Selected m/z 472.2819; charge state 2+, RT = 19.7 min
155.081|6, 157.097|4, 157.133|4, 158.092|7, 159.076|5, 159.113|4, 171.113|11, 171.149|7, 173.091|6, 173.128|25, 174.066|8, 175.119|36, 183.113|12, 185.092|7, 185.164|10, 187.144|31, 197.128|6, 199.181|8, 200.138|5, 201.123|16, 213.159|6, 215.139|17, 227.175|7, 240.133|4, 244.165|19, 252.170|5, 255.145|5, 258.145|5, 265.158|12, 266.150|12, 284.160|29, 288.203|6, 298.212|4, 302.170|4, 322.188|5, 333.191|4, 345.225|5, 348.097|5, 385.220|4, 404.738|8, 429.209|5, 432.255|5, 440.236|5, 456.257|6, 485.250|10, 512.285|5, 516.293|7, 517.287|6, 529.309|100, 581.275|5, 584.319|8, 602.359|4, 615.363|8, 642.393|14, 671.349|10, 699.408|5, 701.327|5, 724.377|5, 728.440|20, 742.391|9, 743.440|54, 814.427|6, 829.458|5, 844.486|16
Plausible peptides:
* VTTLPSGLR 99%
Modifications: none
Monoisotopic mass: 942.5498 Da
Error: -0.6 ppm
Share of listed intensity explained: 61%
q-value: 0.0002
Order not shown by the fragments: none
Fragment assignments:
y5 529.309
y7 743.440
y1 175.119
int. TL-CO 187.144
b3-H2O 284.160
a2 173.128
int. TL 215.139
y8 844.486
b2 201.123
y6 642.393
b2-H2O 183.113
y5^2 265.158
int. GL 171.113
y1-NH3 158.092
int. PS 185.092
int. TL-H2O 197.128
y2 288.203
y5-NH3 512.285
y3 345.225
int. SGL 258.145
y4 432.255
int. SGL-H2O 240.133
int. PS-CO 157.097
b3 302.170

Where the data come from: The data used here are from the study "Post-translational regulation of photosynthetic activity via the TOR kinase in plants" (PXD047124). The sample was prepared from Nicotiana benthamiana. Sample details: material: leaf; treatment: biotin labelling; time: 30 min; extract: streptavidin enrichment of biotinylated proteins. Digestion of the proteins employed trypsin. Mass spectrometer: Q Exactive. Fragmentation method: HCD.